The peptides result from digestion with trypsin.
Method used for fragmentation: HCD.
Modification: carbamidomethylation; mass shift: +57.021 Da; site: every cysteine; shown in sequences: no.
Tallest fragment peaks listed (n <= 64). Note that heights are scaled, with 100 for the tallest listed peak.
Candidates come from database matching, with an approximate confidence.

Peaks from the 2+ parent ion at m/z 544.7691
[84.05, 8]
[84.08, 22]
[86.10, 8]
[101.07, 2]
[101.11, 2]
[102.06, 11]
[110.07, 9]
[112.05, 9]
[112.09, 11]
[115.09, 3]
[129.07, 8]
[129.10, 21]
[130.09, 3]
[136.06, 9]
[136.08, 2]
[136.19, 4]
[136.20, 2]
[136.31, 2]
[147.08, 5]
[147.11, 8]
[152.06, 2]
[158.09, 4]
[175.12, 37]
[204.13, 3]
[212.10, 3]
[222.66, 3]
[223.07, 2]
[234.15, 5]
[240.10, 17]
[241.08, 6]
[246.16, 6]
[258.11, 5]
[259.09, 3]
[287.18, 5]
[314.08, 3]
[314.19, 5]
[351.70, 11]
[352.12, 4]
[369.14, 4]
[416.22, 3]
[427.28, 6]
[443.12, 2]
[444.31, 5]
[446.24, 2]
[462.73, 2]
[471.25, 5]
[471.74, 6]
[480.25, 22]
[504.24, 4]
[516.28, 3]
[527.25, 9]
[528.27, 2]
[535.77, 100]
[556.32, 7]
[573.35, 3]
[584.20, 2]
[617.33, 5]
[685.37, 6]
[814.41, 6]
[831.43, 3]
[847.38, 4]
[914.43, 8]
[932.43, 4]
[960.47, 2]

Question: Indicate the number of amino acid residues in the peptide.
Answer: Residue count: 8.

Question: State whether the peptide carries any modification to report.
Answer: No reportable modification.

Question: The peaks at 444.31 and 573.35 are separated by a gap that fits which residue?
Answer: The residue matching the gap of 129.04 is glutamate (E), residue mass 129.04.

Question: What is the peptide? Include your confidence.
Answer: EQEEELRR
Est. probability: 99%
Other contenders: none found

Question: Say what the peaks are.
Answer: 175.12 y1+, 444.31 y3+, 573.35 y4+, 287.18 y4++, 351.70 y5++, 831.43 y6+, 416.22 y6++, 480.25 y7++, 258.11 b2+, 914.43 b7+, 158.09 y1-NH3+, 314.19 y2-NH3+, 427.28 y3-NH3+, 556.32 y4-NH3+, 685.37 y5-NH3+, 814.41 y6-NH3+, 471.25 y7-H2O++, 471.74 y7-NH3++, 240.10 b2-H2O+, 241.08 b2-NH3+, 369.14 b3-H2O+, 102.06 a1+, 535.77 precursor-H2O++, 259.09 int(EE), 84.05 imm E-H2O, 86.10 imm L/I, 101.07 imm Q, 112.09 imm R-NH3

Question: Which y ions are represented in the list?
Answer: y1, y3, y4, y5, y6 and y7.